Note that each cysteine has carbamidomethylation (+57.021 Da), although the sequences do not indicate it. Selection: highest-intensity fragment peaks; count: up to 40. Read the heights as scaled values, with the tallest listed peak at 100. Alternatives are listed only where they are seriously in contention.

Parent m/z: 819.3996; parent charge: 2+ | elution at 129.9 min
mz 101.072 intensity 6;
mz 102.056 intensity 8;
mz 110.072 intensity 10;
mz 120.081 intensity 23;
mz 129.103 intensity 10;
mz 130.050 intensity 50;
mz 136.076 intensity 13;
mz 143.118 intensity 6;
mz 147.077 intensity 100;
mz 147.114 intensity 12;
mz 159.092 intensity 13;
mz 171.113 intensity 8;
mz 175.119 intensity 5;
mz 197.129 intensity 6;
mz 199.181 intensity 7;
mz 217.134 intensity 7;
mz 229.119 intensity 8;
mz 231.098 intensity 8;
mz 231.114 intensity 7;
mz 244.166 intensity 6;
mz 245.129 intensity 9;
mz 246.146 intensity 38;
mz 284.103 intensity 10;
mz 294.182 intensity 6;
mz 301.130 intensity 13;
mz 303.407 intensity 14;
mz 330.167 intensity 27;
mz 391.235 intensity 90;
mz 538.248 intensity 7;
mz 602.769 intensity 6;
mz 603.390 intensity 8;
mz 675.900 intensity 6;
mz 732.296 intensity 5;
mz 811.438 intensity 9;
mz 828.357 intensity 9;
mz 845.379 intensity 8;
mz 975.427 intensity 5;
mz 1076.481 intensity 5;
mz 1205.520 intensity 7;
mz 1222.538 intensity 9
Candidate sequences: {"WNTDNTLFTEVAVQ": 0.90}
Modified residues: none
Mass error: +6.9 ppm
Backbone bonds with an ion: 6 of 13
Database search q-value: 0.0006
Protein: Voltage-dependent anion-selective channel (porin, Q94920)
Protein's organism: Drosophila melanogaster
Specificity: one end was not made by the enzyme
Order not fixed by the main ion series: W1-N2, T3-T6, F8-E10, V11-A12
Peak labels:
147.077 → y(1)
130.050 → y(1)-NH3
246.146 → y(2)
330.167 → int TEV
120.081 → F immonium
159.092 → W immonium
301.130 → b(2)
284.103 → b(2)-NH3
828.357 → b(7)-NH3
1222.538 → b(10)
229.119 → y(2)-NH3
102.056 → E immonium
845.379 → b(7)
231.098 → int TE
171.113 → int VA
1205.520 → b(10)-NH3
101.072 → Q immonium
143.118 → int VA-CO
975.427 → b(8)-NH3
732.296 → b(6)
1076.481 → b(9)-NH3

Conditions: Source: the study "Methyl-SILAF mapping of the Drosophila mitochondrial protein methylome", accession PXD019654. The sample under study is from Drosophila melanogaster. The proteins had been digested by trypsin. Fragmentation | HCD.